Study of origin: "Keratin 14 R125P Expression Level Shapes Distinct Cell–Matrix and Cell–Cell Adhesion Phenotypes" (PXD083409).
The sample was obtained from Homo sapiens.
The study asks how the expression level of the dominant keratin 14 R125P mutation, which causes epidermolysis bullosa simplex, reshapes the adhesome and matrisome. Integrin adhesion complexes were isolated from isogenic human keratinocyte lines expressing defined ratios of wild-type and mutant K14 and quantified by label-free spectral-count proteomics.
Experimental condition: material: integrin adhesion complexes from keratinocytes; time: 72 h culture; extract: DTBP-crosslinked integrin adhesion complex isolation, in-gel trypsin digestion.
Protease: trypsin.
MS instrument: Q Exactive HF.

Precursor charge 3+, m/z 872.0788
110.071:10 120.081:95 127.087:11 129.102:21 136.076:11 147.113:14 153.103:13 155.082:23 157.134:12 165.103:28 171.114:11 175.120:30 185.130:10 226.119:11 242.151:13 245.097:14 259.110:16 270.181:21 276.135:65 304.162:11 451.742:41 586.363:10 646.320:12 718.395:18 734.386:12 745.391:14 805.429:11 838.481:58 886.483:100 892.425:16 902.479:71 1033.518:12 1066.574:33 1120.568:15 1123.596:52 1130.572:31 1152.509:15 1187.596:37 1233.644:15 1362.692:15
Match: FQLQEVM(ox)MEFQGPMPAGM(ox)LIER 90%; FQLQEVMM(ox)EFQGPMPAGM(ox)LIER 5%
The site of the modification is ambiguous.
Modifications: oxidation on M7 and oxidation on M18
Calculated monoisotopic mass: 2613.2100 Da
Error: +1.8 ppm
Intensity explained: 67%
Backbone bonds with an ion: 13 of 21
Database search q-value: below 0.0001
Species: Homo sapiens
Order taken from the database: F1-Q2, L3-E5, M8-E9, F10-Q11, G17-I20
Interpreted peaks under the best match: immonium F at 120.081, y8 at 902.479, b2 at 276.135, y8-CH4SO at 838.481, y11-CH4SO at 1123.596, y8 2+ at 451.742, y11 at 1187.596, y10-CH4SO at 1066.574, y10 at 1130.572, y1 at 175.120, int. GP at 155.082, b7 at 892.425, b2-NH3 at 259.110, b9 at 1152.509, b6 at 745.391, int. QL at 242.151, y9 at 1033.518, y6 at 734.386, b5 at 646.320, int. GP-CO at 127.087, y2 at 304.162, int. PAG at 226.119, y7 at 805.429